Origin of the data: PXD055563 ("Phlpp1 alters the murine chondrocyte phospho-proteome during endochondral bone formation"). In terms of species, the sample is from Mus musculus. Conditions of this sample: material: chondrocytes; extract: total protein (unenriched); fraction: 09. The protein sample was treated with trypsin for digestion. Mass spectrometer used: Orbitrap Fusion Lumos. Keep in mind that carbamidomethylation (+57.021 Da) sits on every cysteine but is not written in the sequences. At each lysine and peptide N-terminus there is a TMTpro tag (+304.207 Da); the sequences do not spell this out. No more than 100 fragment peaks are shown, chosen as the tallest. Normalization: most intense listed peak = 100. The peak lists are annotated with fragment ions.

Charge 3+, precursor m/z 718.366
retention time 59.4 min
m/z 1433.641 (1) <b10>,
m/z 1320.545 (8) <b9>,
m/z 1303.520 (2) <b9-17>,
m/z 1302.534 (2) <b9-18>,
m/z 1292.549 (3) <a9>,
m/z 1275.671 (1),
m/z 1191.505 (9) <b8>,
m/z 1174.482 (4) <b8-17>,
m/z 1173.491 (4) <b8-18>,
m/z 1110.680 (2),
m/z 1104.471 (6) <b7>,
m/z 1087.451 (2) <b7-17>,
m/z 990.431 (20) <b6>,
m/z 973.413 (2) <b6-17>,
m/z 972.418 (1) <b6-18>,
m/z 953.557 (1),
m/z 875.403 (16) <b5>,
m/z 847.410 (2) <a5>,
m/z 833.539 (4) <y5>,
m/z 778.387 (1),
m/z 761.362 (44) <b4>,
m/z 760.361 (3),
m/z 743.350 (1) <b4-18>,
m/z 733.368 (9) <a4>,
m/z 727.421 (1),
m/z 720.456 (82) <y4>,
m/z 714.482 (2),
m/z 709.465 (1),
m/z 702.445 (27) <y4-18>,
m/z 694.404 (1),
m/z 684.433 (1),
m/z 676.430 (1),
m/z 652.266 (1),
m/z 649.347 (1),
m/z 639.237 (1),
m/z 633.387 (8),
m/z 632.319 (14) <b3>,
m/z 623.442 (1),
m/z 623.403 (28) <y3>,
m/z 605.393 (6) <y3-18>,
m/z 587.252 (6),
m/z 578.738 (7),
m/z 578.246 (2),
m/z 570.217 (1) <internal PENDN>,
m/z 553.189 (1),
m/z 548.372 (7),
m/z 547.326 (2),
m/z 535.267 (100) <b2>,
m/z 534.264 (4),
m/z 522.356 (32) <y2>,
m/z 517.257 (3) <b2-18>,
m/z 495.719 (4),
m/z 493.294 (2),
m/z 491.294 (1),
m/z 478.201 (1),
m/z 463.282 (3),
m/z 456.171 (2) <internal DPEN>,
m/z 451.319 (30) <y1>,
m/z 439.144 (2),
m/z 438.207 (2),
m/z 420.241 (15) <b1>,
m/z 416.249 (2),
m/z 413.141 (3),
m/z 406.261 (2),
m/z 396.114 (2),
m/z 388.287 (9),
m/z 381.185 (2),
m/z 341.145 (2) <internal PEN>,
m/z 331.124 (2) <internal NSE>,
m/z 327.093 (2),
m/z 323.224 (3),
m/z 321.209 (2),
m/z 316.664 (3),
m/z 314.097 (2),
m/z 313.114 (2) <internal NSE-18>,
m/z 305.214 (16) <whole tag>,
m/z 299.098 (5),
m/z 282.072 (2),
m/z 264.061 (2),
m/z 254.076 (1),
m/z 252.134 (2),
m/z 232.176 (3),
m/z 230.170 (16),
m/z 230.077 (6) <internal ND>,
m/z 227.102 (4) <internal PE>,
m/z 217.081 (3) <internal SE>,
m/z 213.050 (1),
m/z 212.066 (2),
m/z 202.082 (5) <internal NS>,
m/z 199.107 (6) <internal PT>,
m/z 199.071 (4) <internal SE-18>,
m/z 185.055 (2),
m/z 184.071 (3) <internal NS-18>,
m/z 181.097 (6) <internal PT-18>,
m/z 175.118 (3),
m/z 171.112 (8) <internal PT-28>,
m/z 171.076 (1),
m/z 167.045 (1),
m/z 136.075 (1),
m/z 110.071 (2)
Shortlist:
* DDPENDNSELPTAK	almost certain
PTMs: only the fixed ones; Elemental formula: C78[13C]14H147N19[15N]4O35; Explained intensity: 78%; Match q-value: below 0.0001; Protein's organism: Mus musculus